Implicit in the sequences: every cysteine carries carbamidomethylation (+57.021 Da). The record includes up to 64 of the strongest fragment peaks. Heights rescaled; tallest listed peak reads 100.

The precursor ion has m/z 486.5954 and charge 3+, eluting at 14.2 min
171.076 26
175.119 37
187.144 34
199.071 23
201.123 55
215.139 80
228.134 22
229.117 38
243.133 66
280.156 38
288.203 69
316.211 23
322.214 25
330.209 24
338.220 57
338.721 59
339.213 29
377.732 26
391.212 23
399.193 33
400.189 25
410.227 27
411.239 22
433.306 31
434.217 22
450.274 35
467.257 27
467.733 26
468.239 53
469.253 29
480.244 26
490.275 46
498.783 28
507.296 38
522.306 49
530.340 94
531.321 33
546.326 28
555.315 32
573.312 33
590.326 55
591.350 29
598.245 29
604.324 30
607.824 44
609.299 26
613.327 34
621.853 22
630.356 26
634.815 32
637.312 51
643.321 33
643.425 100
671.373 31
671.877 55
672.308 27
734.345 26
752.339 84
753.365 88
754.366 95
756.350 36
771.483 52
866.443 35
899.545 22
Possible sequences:
  ESDLNGAQIK[GG]LR | 99%
Mods: a diglycine remnant of ubiquitin on K10
Formula: C60H104N20O22
Error: +0.7 ppm
Matched intensity: 23%
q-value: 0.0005
From protein: Lamin-B1 (LMNB1, P20700)
Species: Homo sapiens
Observed mass: 1456.764 Da
Order taken from the database: E1-L4, G6-A7
Fragment annotation: 175.119: y1 +R, 288.203: y2 +L, 530.340: y3 +K[GG], 643.425: y4 +I, 322.214: y4^2+, 771.483: y5 +Q, 899.545: y7 +GA, 450.274: y7^2+, 507.296: y8^2+ +N, 377.732: y5-NH3^2+, 498.783: y8-NH3^2+, 199.071: b2-H2O, 598.245: b6-H2O

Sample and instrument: The sample was taken from Homo sapiens. The study develops proteome birthdating, which barcodes proteins by their time of synthesis with NeuCode isotopic lysine labels, to measure turnover and the age distribution of ubiquitinated proteins in human cells. These two runs are vehicle (DMSO) treated replicates. Experimental condition: treatment: vehicle (DMSO). Digest: trypsin. Acquired on Orbitrap Fusion Lumos with HCD.